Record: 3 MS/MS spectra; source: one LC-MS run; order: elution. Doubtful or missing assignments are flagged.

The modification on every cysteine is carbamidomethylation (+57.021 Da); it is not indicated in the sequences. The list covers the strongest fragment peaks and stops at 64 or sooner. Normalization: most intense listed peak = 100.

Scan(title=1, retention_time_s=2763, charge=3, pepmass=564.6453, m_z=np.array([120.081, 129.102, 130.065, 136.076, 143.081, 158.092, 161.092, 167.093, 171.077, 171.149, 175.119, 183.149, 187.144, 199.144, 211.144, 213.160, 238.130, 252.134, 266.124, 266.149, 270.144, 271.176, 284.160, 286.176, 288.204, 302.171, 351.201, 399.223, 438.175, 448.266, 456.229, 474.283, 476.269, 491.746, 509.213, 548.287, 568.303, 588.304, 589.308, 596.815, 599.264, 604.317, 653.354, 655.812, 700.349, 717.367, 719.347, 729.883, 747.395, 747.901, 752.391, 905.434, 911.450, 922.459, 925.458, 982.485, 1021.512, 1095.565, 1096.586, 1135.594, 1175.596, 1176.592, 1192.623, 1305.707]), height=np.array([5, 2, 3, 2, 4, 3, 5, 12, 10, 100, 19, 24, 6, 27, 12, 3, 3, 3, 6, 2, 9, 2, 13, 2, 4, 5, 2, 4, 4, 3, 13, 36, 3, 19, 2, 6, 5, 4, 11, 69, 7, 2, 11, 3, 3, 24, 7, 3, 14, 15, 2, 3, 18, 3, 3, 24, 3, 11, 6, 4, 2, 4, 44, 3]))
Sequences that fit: unidentified
Neutral mass: 1690.914 Da

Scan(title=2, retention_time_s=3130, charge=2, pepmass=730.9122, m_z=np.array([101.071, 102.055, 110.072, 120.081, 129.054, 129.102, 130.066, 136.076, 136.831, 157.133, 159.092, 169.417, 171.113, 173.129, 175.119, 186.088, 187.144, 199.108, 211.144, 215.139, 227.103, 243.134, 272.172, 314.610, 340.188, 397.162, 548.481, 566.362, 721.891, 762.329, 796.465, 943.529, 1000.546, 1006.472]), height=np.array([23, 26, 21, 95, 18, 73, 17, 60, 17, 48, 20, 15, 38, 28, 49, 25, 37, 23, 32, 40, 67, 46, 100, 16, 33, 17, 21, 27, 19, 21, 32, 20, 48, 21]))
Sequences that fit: not identified
Neutral mass: 1459.810 Da

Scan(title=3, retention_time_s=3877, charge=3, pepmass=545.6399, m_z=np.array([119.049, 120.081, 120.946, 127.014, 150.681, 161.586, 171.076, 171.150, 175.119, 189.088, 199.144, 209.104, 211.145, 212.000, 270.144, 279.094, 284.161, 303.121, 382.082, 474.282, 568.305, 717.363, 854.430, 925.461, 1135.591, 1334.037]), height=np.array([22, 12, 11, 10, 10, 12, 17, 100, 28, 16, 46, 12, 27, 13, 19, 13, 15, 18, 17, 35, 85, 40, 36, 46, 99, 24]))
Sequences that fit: no confident match
Neutral mass: 1633.898 Da

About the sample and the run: Taxonomy: Mus musculus. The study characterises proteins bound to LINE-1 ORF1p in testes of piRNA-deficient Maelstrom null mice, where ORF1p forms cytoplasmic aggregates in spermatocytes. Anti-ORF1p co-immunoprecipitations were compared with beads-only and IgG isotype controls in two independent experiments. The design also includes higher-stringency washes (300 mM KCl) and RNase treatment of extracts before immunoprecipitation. Sample details: strain: C57BL/6; material: testis extract; genotype: Mael knockout; time: 3 months of age; treatment: anti-ORF1p immunoprecipitation; extract: 300 mM KCl wash; rnase treatment: none. Protease used: trypsin. The mass spectrometer used was Q Exactive, with HCD as the fragmentation method.